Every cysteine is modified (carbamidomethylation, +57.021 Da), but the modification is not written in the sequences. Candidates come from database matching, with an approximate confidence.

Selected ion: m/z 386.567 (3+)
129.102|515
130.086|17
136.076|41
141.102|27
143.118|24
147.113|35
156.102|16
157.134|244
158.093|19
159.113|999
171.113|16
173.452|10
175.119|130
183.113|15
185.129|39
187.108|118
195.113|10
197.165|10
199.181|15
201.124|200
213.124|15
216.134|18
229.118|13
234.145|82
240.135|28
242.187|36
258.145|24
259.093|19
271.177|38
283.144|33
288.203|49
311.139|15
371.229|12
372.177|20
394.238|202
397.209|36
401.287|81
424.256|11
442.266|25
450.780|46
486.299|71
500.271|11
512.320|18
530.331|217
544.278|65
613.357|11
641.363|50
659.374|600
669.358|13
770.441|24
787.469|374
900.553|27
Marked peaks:
ion	m/z
y1	175.12
y2	288.20
y3	401.29
y4	530.33
y5	659.37
y6	787.47
y6²⁺	394.24
y7	900.55
y7²⁺	450.78
y8²⁺	486.30
b2	187.11
b3	258.15
b4	371.23
y1-NH3	158.09
y2-NH3	271.18
y4-H2O	512.32
y5-H2O	641.36
y6-NH3	770.44
y7-NH3²⁺	442.27
b3-H2O	240.14
a2	159.11
internal VA-CO	143.12
internal AL-CO	157.13
internal VA	171.11
internal AL	185.13
internal LK	242.19
internal EE	259.09
internal EEI	372.18
internal LKEE	500.27
Best candidate: SVALKEEIIR - 99%
PTMs: none
Chemical formula: C51H92N14O16
Monoisotopic mass: 1156.6816 Da
Matched intensity: 74%
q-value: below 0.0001
Observed mass: 1156.679 Da

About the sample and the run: Species listed for the study: Sulfurospirillum multivorans and Sulfurospirillum cavolei NBRC 109482. Experimental condition: material: cells; extract: crude extract, short SDS gel cleanup. For digestion, trypsin was used. Peptides were fragmented with HCD and the spectra were recorded on Orbitrap Fusion.